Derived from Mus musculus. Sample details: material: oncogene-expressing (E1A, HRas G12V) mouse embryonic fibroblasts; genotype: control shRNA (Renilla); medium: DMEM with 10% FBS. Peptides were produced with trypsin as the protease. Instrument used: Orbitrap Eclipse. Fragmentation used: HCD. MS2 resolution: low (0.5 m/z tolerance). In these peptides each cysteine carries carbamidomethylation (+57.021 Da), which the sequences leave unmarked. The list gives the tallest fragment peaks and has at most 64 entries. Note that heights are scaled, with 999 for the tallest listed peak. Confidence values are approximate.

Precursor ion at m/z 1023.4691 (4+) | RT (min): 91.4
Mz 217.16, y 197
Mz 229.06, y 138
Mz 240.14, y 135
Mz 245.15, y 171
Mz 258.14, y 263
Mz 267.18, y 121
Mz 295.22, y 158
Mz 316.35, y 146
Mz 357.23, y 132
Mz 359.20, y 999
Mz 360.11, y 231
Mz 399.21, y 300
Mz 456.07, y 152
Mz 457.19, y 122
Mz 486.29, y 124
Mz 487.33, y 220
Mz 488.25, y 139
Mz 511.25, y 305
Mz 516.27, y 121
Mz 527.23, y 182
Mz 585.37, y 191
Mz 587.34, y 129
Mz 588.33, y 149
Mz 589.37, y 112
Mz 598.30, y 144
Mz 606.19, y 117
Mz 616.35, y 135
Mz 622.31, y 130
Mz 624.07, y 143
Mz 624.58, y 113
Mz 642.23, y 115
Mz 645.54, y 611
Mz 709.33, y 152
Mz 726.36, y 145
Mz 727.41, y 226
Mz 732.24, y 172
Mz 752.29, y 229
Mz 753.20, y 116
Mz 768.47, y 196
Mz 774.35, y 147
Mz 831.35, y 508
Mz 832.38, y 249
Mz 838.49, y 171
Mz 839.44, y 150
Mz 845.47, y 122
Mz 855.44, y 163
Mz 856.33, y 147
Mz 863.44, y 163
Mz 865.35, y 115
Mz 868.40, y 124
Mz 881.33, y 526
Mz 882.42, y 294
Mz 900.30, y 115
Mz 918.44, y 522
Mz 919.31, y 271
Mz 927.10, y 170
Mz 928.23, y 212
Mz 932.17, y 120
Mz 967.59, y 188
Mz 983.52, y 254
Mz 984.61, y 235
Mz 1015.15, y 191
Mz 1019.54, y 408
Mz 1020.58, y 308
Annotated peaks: 359.20 (y3 +PSR); 487.33 (y4 +Q); 588.33 (y5 +T); 645.54 (y6 +G); 774.35 (y7 +E); 831.35 (y8 +G); 918.44 (y9 +S); 1019.54 (y10 +T); 927.10 (y19++); 295.22 (b2 +MY); 511.25 (b4 +TD); 752.29 (b6 +IQ); 881.33 (b7 +E); 245.15 (y2-NH3); 606.19 (b5-H2O); 863.44 (b7-H2O); 267.18 (a2); 360.11 (y3 iso1); 753.20 (b6 iso1); 832.38 (y8 iso1); 882.42 (b7 iso1); 919.31 (y9 iso1); 1020.58 (y10 iso1)
Match: MYTDIQEPMLNAAQEQFGGNPFATVGSSSTSGEGTQPSR
Conf.: 90%
PTMs: none; Error: +3.7 ppm; Matched intensity: 52%; Cleavages seen: 13 of 38; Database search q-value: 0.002; Species: Mus musculus; Neutral mass: 4089.847 Da; Stretches of unproven order: M1-Y2, T3-D4, I5-Q6, P8-N20, P21-S29, P37-R39